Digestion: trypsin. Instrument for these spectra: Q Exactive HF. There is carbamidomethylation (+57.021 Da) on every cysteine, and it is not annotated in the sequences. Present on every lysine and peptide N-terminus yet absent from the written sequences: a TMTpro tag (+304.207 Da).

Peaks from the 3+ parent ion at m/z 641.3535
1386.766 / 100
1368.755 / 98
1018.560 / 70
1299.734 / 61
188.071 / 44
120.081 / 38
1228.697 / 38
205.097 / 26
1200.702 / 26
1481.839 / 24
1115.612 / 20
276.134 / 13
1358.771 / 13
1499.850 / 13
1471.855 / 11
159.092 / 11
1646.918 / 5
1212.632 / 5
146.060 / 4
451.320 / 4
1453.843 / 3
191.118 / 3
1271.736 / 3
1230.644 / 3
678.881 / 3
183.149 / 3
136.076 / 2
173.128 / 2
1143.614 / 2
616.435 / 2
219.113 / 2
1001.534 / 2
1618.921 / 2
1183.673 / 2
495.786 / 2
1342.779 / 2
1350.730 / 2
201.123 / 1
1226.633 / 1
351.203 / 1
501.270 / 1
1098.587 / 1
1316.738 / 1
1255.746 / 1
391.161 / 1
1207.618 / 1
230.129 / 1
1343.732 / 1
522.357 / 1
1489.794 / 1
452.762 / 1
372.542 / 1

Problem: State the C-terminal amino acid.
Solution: Tryptophan (W)

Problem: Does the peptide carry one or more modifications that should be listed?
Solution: Modifications to report: none.

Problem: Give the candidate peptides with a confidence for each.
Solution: GRPTSTNPIASIFAW [99%]

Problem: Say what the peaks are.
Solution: F immonium at 120.081, W immonium at 159.092, int. SI-CO at 173.128, int. FA-CO at 191.118, int. SI at 201.123, y1 at 205.097, int. FA at 219.113, y2 at 276.134, b6++ at 452.762, b7-NH3++ at 501.270, b7-NH3 at 1001.534, b7 at 1018.560, b8-NH3 at 1098.587, b8 at 1115.612, a9 at 1200.702, b9 at 1228.697, a10 at 1271.736, b10 at 1299.734, a11 at 1358.771, b11-H2O at 1368.755, b11 at 1386.766, a12 at 1471.855, b12-H2O at 1481.839, b12 at 1499.850, a13 at 1618.921, b13 at 1646.918

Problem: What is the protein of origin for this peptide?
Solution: Isocitrate dehydrogenase [NADP], mitochondrial (Idh2, P56574), residues 361 to 375; the same sequence is also encoded elsewhere (other genes: 1).

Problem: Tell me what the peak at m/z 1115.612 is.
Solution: m/z 1115.612 is labelled b8, which refers to the first 8 residues (GRPTSTNP), charge 1+.

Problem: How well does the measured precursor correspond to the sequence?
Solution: Theory gives m/z 641.3534; the error is then +0.2 ppm.

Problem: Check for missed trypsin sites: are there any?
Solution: Missed sites: 0.